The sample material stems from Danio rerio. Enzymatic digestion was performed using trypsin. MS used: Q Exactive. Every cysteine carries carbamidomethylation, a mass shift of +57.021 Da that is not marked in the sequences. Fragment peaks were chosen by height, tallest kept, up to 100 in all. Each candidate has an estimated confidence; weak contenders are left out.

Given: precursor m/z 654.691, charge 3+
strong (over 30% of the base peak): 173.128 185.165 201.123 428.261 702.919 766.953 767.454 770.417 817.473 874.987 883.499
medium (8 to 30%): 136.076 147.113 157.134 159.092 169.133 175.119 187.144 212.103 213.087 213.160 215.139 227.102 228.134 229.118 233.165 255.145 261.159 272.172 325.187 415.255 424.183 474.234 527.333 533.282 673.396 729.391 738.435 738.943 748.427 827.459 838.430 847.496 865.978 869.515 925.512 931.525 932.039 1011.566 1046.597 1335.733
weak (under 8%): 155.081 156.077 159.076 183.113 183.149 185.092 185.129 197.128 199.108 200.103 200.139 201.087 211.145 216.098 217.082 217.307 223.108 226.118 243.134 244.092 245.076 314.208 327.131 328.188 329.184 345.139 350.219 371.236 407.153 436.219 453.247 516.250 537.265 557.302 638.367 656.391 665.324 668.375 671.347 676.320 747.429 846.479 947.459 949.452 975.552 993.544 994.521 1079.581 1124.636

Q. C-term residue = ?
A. Arginine, R.

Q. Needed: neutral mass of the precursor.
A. Multiplying (m/z − 1.00728) by 3 gives a neutral mass of 1961.051 Da.

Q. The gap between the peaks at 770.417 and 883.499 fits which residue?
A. It works out to 113.082, which fits leucine or isoleucine (L/I) (residue mass 113.084).

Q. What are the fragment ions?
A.
175.119	y1+
272.172	y2+
371.236	y3+
428.261	y4+
527.333	y5+
770.417	y7+
883.499	y8+
1011.566	y9+
1124.636	y10+
1335.733	y12+
668.375	y12++
201.123	b2+
314.208	b3+
415.255	b4+
838.430	b8+
1079.581	b10+
255.145	y2-NH3+
638.367	y6-NH3+
993.544	y9-H2O+
183.113	b2-H2O+
173.128	a2+
325.187	int(PNL)
327.131	int(DPN)
424.183	int(PDPN)
453.247	int(PNLQ)
537.265	int(PDPNL)
665.324	int(PDPNLQ)

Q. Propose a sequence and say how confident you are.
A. TVITPDPNLQIDQVGVPR (prob. 99%)

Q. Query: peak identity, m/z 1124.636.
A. You are looking at y10+ at m/z 1124.636, which corresponds to the last 10 residues (LQIDQVGVPR), charge 1+.

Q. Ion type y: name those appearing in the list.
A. y1, y2, y3, y4, y5, y7, y8, y9, y10 and y12.

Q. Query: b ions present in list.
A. b2, b3, b4, b8 and b10.